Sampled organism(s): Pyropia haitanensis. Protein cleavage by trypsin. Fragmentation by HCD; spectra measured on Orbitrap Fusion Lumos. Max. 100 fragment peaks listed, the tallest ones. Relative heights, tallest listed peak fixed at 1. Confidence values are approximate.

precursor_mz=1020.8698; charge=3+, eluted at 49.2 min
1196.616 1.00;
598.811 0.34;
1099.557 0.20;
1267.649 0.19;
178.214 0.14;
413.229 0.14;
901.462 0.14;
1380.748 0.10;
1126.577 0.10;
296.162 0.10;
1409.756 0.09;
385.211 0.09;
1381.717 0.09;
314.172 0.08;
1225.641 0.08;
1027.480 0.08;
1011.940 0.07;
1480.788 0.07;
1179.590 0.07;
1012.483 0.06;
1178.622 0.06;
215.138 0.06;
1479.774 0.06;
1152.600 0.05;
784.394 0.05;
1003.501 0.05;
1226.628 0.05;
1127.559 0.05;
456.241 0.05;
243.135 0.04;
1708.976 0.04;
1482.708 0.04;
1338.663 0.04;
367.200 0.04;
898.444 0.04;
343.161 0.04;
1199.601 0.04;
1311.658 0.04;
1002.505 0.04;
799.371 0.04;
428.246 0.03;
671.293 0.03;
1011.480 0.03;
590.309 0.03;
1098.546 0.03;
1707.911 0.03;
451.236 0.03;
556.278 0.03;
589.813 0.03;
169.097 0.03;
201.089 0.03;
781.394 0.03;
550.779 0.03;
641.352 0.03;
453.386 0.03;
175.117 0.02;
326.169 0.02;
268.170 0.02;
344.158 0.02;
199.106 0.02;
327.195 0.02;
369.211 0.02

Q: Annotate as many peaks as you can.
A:
- 169.097: internal-AP
- 175.117: y1
- 215.138: a2
- 243.135: b2
- 296.162: b3-H2O
- 314.172: b3
- 367.200: b4-H2O
- 385.211: b4
- 413.229: y3
- 451.236: y7 2+
- 456.241: b5
- 556.278: internal-PPTPY
- 598.811: y10 2+
- 671.293: internal-PDLETD
- 781.394: b8
- 901.462: y7
- 1002.505: y8
- 1011.480: b10
- 1099.557: y9
- 1179.590: y10-NH3
- 1196.616: y10
- 1267.649: y11
- 1380.748: y12
- 1409.756: y26 2+
- 1479.774: y13
- 1480.788: y13 13C
- 1482.708: b14
- 1707.911: y15

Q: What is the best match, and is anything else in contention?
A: ELAAAPDLETDKVEVVLAPPTPYLDHTR
How sure: 99%

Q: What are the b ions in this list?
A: b2, b3, b4, b5, b8, b10 and b14.

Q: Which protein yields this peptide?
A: Uncharacterized protein (I4F81_012235, A0ACC3CIM2, Pyropia yezoensis), residues 73 to 100; the same sequence is also encoded elsewhere (other genes: 2).

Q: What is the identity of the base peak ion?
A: m/z 1196.616 represents y10, namely the last 10 residues (PPTPYLDHTR), charge 1+.

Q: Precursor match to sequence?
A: The theoretical value, m/z 1020.8678, yields a relative error of +2.0 ppm.